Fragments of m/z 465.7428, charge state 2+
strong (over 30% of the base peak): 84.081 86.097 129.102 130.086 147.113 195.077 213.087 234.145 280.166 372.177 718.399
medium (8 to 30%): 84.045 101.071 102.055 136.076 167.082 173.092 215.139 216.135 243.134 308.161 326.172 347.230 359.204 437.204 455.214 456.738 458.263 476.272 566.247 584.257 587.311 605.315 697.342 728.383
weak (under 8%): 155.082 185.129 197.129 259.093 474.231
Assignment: (pyro)-ETIEIESK, probability 0.80; else (pyro)-ETIEEISK, probability 0.20
The order of two neighbouring residues is in doubt.
Fragment annotation (first sequence): 84.05 = a(1), 84.08 = K-NH3 immonium, 86.10 = L/I immonium, 102.06 = E immonium, 129.10 = y(1)-H2O, 130.09 = y(1)-NH3, 147.11 = y(1), 195.08 = b(2)-H2O, 197.13 = TI-H2O internal, 213.09 = b(2), 215.14 = TI internal, 216.14 = y(2)-H2O, 234.15 = y(2), 243.13 = IE internal, 308.16 = b(3)-H2O, 326.17 = b(3), 372.18 = EIE internal, 437.20 = b(4)-H2O, 455.21 = b(4), 456.74 = precursor-H2O²⁺, 458.26 = y(4)-H2O, 476.27 = y(4), 605.32 = y(5), 697.34 = b(6), 718.40 = y(6)

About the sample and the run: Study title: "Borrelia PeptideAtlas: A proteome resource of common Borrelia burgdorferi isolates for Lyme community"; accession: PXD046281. This sample is of Borreliella burgdorferi origin. Conditions of this sample: run type: fraction series; strain: B31-5A4; extract: total proteome, high pH reversed-phase fractionation; fraction: fraction 5.